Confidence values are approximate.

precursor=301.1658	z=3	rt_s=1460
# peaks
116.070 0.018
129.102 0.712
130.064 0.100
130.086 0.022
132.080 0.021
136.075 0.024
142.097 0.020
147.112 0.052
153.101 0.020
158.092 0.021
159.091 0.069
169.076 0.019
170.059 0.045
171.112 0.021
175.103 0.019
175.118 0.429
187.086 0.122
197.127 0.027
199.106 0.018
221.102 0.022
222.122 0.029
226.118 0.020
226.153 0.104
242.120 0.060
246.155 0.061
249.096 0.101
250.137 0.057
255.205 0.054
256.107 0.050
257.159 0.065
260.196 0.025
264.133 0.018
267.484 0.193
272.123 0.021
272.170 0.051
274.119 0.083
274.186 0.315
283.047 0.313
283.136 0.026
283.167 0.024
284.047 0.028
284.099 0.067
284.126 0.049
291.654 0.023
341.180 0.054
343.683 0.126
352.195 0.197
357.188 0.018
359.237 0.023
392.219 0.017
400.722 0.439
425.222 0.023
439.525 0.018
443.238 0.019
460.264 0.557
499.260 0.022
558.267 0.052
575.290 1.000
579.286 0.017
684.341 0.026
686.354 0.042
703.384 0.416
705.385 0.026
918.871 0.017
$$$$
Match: TPKDWVR
Confidence: firm
Molecular formula: C41H64N12O11; Theoretical neutral mass: 900.4818 Da; Precursor mass error: -6.8 ppm; Protein's organism: Homo sapiens; Precursor neutral mass: 900.476 Da
Assigned peaks:
  575.29 y(4)
  460.26 y(3)
  400.72 y(6)^2+
  175.12 y(1)
  703.38 y(5)
  274.19 y(2)
  352.20 y(5)^2+
  267.48 y(6)^3+
  343.68 y(5)-NH3^2+
  226.15 internal PK
  159.09 Imm-W
  257.16 y(2)-NH3
  341.18 internal PKD
  558.27 y(4)-NH3
  686.35 y(5)-NH3
  222.12 y(3)-NH3^2+
  158.09 y(1)-NH3
  171.11 a(2)
  443.24 y(3)-NH3
  199.11 b(2)

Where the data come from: Sample source (organism): Homo sapiens. The peptides result from digestion with trypsin. Fragmentation | HCD.